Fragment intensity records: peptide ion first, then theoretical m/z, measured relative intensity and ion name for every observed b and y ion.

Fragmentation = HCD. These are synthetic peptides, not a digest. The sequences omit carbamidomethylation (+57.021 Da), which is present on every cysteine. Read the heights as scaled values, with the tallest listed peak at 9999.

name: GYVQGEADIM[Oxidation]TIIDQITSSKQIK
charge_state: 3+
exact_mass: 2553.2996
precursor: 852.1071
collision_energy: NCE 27
peakList:
  - [147.113, 754, "y1"]
  - [221.092, 3300, "b2"]
  - [320.160, 2496, "b3"]
  - [811.445, 1293, "y14^2"]
  - [867.987, 1534, "y15^2"]
  - [925.501, 1440, "y16^2"]
  - [961.019, 4387, "y17^2"]
  - [1025.540, 2186, "y18^2"]
  - [1054.051, 9999, "y19^2"]
  - [1118.080, 3354, "y20^2"]
  - [1167.615, 1178, "y21^2"]
  - [1260.716, 1561, "y11"]

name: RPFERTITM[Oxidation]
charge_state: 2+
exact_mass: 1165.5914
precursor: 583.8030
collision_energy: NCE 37
peakList:
  - [166.053, 6504, "y1"]
  - [254.161, 1698, "b2"]
  - [267.101, 6861, "y2"]
  - [343.690, 6861, "b5^2"]
  - [394.214, 3627, "b6^2"]
  - [401.230, 1477, "b3"]
  - [450.756, 3492, "b7^2"]
  - [501.280, 9999, "b8^2"]
  - [505.752, 1025, "y8^2"]
  - [530.272, 7769, "b4"]
  - [637.334, 591, "y5"]
  - [686.373, 632, "b5"]
  - [766.376, 743, "y6"]
  - [913.445, 1358, "y7"]
  - [1001.553, 615, "b8"]
  - [1010.498, 3621, "y8"]

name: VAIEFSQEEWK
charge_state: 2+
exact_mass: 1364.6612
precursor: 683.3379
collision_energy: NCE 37
peakList:
  - [147.113, 5737, "y1"]
  - [171.113, 9999, "b2"]
  - [284.197, 1943, "b3"]
  - [333.192, 5937, "y2"]
  - [413.239, 1019, "b4"]
  - [462.235, 2148, "y3"]
  - [591.277, 2842, "y4"]
  - [719.336, 1286, "y5"]
  - [806.368, 5214, "y6"]
  - [953.436, 6323, "y7"]
  - [1082.479, 4641, "y8"]
  - [1195.563, 1503, "y9"]

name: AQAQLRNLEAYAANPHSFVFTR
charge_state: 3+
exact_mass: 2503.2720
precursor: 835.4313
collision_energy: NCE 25
peakList:
  - [136.074, 873, "immonium Y"]
  - [447.235, 1860, "y7^2"]
  - [495.761, 9530, "y8^2"]
  - [512.780, 630, "b9^2"]
  - [548.299, 3203, "b10^2"]
  - [552.783, 2079, "y9^2"]
  - [588.301, 1701, "y10^2"]
  - [623.820, 599, "y11^2"]
  - [629.831, 3784, "b11^2"]
  - [665.349, 6772, "b12^2"]
  - [700.868, 2807, "b13^2"]
  - [705.352, 817, "y12^2"]
  - [740.870, 735, "y13^2"]
  - [756.404, 2939, "y6"]
  - [757.889, 3208, "b14^2"]
  - [874.945, 1583, "b16^2"]
  - [893.463, 1905, "y7"]
  - [918.461, 2678, "b17^2"]
  - [918.955, 697, "y16^2"]
  - [990.516, 9999, "y8"]
  - [991.995, 526, "b18^2"]
  - [1024.553, 1584, "b9"]
  - [1041.529, 2026, "b19^2"]
  - [1095.591, 2595, "b10"]
  - [1104.558, 3293, "y9"]
  - [1115.064, 923, "b20^2"]
  - [1165.587, 603, "b21^2"]
  - [1175.596, 1916, "y10"]
  - [1246.633, 738, "y11"]
  - [1258.654, 579, "b11"]
  - [1329.691, 879, "b12"]
  - [1400.728, 899, "b13"]
  - [1514.771, 3830, "b14"]

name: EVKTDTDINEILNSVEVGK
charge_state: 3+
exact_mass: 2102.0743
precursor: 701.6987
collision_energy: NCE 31
peakList:
  - [147.113, 1750, "y1"]
  - [204.134, 3396, "y2"]
  - [229.118, 871, "b2"]
  - [303.203, 2593, "y3"]
  - [423.240, 478, "y8^2"]
  - [432.245, 2695, "y4"]
  - [508.748, 1297, "b9^2"]
  - [531.314, 909, "y5"]
  - [573.270, 2395, "b10^2"]
  - [618.346, 2859, "y6"]
  - [629.812, 412, "b11^2"]
  - [674.336, 1794, "b6"]
  - [732.389, 7826, "y7"]
  - [789.362, 3752, "b7"]
  - [845.473, 9999, "y8"]
  - [902.447, 2276, "b8"]
  - [958.557, 2475, "y9"]
  - [1016.490, 1191, "b9"]
  - [1087.599, 798, "y10"]
  - [1145.532, 2937, "b10"]
  - [1258.616, 641, "b11"]